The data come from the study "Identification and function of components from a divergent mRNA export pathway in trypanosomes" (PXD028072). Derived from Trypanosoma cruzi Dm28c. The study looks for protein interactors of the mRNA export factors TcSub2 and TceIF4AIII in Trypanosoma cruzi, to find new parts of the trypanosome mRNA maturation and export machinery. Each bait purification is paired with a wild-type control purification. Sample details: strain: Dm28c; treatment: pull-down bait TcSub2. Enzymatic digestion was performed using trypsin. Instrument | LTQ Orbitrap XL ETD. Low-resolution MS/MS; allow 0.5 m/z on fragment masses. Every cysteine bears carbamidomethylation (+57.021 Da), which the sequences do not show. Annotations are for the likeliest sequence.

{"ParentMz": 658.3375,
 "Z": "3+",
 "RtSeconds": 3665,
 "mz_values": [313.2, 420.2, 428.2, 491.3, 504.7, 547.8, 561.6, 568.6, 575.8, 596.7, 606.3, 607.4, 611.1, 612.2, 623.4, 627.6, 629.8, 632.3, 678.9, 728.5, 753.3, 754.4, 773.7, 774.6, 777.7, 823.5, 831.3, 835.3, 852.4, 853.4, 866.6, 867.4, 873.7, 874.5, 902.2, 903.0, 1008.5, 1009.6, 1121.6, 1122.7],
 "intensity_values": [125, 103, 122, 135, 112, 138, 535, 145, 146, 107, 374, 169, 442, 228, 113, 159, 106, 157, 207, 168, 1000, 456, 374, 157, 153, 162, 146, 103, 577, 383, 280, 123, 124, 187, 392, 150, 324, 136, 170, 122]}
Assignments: 420.2 y4, 491.3 y5 +A, 606.3 y6 +D, 753.3 y7 +F, 852.4 y8 +V, 547.8 y10^2 +QI, 575.8 y11^2 +G, 773.7 y16^2, 831.3 y17^2 +S(fo), 866.6 y18^2 +A, 902.2 y19^2 +A, 313.2 b4, 428.2 b5 +S(fo), 823.5 b10, 1008.5 b12 +GQ, 504.7 b12^2, 1121.6 b13 +I, 561.6 b13^2, 611.1 b14^2 +V, 777.7 b17^2 +FDA, 607.4 y6 iso1, 754.4 y7 iso1, 853.4 y8 iso1, 1009.6 b12 iso1, 1122.7 b13 iso1
Matches:
#1 GLAAS(fo)PGAAVGQIVFDADSAK (prob. 0.80)
#2 (fo)-GLAASPGAAVGQIVFDADSAK (prob. 0.05)
The peaks do not settle the modification site.
Source protein: pyruvate, phosphate dikinase (TCDM_00696, V5BBD4)